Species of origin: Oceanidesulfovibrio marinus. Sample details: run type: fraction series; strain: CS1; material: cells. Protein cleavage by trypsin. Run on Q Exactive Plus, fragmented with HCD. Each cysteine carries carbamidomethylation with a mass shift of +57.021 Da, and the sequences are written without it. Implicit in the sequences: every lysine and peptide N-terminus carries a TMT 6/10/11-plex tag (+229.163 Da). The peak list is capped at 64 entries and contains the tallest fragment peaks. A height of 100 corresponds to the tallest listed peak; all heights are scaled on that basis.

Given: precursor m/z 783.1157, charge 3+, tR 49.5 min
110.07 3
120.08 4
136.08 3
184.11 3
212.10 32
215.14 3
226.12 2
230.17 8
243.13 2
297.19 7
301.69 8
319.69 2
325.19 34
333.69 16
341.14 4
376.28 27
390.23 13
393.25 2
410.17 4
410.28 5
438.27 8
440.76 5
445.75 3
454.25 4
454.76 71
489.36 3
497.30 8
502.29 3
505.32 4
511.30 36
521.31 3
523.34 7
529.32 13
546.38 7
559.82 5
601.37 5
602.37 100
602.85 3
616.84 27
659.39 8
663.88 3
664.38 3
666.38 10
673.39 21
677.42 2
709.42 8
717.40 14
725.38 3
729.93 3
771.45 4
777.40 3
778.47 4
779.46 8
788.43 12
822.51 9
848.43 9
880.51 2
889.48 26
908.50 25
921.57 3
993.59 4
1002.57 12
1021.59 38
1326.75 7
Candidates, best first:
1) ALDHLEIPNIITADPEK (0.99)
Modified residues: only the fixed ones
Molecular formula: C100[13C]8H177N23[15N]2O32
Calculated monoisotopic mass: 2346.3201 Da
Matched intensity: 83%
Backbone bonds with an ion: 14 of 16
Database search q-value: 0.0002
Protein: Imidazole glycerol phosphate synthase subunit HisH (hisH, A0A6P1ZDC4)
Interpreted peaks: imm. H 110.07, internal PN-28 184.11, internal PN 212.10, internal IT 215.14, intact tag 230.17, internal LE 243.13, y3^2+ 301.69, internal IPN 325.19, b4^2+ 333.69, y1 376.28, b5^2+ 390.23, internal IPNI 438.27, b6-18^2+ 445.75, b6^2+ 454.76, b7-18^2+ 502.29, y2 505.32, b7^2+ 511.30, b3 529.32, b8^2+ 559.82, y3 602.37, b9^2+ 616.84, y10^2+ 663.88, b10-18^2+ 664.38, b4 666.38, b10^2+ 673.39, y4 717.40, b11^2+ 729.93, b12-18^2+ 771.45, b5 779.46, y5 788.43, a6 880.51, y6 889.48, b6 908.50, a7 993.59, y7 1002.57, b7 1021.59, y10 1326.75